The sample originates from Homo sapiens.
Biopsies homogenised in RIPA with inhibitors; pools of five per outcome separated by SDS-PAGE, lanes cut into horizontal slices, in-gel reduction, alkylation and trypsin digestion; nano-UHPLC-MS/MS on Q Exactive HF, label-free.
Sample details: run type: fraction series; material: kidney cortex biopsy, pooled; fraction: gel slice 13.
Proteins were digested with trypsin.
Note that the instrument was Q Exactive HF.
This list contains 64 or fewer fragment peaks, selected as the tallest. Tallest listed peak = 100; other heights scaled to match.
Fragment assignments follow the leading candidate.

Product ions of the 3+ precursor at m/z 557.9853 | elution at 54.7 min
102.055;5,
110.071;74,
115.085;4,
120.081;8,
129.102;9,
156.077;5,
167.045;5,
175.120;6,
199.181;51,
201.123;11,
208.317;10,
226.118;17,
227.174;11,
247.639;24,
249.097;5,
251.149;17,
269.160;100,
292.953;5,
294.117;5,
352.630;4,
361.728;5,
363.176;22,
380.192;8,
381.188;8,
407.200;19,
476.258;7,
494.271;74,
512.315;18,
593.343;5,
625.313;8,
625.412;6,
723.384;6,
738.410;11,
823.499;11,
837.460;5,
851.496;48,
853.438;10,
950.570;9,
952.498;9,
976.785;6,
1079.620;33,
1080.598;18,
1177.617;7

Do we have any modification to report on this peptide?
No, nothing to report.

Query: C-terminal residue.
The residue is leucine or isoleucine (L/I).

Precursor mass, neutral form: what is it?
Subtract 1.00728 from the m/z and multiply the result by 3: 1670.934 Da.

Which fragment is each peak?
| m/z | ion |
|---|---|
| 269.160 | y2+ +HL |
| 494.271 | y4+ +PQ |
| 247.639 | y4++ |
| 593.343 | y5+ +V |
| 723.384 | y12++ |
| 227.174 | b2+ +LL |
| 512.315 | b4+ +ER |
| 625.412 | b5+ +L |
| 361.728 | b6++ +P |
| 851.496 | b7+ +E |
| 950.570 | b8+ +V |
| 1079.620 | b9+ +E |
| 251.149 | y2-H2O+ |
| 380.192 | y3-NH3+ |
| 476.258 | y4-H2O+ |
| 199.181 | a2+ |
| 823.499 | a7+ |
| 226.118 | internal-PQ |
| 363.176 | internal-PQH |
| 102.055 | imm E |
| 110.071 | imm H |

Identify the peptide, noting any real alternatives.
LLERLPEVEVPQHL, confident

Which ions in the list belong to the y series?
y2, y4, y5 and y12.

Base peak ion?
mz=269.160; ion=y2+; description=the last 2 residues (HL), charge 1+

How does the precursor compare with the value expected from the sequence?
The mass error is -0.9 ppm, as the calculated m/z is 557.9858.